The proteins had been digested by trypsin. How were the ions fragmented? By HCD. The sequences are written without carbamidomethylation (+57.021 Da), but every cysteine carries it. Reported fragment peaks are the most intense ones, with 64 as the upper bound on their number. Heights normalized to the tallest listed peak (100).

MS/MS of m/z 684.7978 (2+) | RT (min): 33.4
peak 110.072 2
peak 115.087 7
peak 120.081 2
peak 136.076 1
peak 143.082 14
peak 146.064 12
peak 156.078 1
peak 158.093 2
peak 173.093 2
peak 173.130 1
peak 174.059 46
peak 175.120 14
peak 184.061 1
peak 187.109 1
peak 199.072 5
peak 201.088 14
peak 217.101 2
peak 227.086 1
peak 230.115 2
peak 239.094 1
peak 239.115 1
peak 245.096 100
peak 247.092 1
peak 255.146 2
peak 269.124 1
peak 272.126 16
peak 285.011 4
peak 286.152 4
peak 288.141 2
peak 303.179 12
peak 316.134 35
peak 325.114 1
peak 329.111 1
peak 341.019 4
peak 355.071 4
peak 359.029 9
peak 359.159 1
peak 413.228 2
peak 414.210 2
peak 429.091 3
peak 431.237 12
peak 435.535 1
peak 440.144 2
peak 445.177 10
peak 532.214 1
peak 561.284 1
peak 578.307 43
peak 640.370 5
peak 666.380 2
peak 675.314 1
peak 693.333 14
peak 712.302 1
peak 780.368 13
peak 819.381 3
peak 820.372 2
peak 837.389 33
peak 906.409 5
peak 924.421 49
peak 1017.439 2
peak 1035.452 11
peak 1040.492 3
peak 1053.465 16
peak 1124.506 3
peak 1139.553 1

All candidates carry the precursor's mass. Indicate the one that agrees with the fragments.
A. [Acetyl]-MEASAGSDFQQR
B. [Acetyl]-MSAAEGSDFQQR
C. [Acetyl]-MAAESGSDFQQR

Selected: C, [Acetyl]-MAAESGSDFQQR.

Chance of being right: 0.99
Peaks accounted for:
115.09 int(AA-CO)
120.08 F immonium
143.08 int(AA)
146.06 a1
158.09 y1-NH3
173.09 int(AE-CO)
174.06 b1
175.12 y1
201.09 int(AE)
217.10 a2
227.09 b2-H2O
245.10 b2
272.13 int(AAE)
286.15 y2-NH3
288.14 a3
303.18 y2
316.13 b3
359.16 int(AAES)
413.23 y3-H2O
414.21 y3-NH3
431.24 y3
445.18 b4
532.21 b5
561.28 y4-NH3
578.31 y4
693.33 y5
780.37 y6
819.38 y7-H2O
837.39 y7
906.41 y8-H2O
924.42 y8
1035.45 y9-H2O
1053.47 y9
1124.51 y10